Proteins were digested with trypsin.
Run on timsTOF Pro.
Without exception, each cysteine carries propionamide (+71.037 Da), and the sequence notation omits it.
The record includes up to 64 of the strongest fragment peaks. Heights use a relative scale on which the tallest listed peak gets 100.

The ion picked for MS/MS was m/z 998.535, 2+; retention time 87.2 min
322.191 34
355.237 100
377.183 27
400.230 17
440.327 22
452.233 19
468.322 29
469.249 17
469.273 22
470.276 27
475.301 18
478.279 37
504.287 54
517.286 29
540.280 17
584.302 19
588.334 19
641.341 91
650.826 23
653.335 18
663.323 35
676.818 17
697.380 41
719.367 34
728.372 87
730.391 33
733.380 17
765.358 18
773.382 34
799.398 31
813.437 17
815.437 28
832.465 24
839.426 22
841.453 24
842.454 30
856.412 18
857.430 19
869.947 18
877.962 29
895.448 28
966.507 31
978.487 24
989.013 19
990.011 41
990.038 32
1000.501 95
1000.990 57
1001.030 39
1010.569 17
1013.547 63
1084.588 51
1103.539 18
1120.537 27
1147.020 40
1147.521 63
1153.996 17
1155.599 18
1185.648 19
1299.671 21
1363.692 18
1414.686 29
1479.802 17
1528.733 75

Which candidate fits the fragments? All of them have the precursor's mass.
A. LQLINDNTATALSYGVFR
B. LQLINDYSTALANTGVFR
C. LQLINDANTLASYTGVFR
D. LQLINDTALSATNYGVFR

A, i.e. LQLINDNTATALSYGVFR. Matched b and y ions per candidate: 16 for A, 9 for B, 10 for C and 10 for D.

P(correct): 99%
Marked peaks:
y2	322.191
b3	355.237
a4	440.327
b4	468.322
y4	478.279
y11-H2O++	584.302
y5	641.341
b6	697.380
y6	728.372
y7	841.453
y16++	877.962
b8-NH3	895.448
b9-NH3	966.507
precursor-NH3++	990.011
y9	1013.547
y10	1084.588
b11	1155.599
y11	1185.648
y12	1299.671
y13	1414.686
y14	1528.733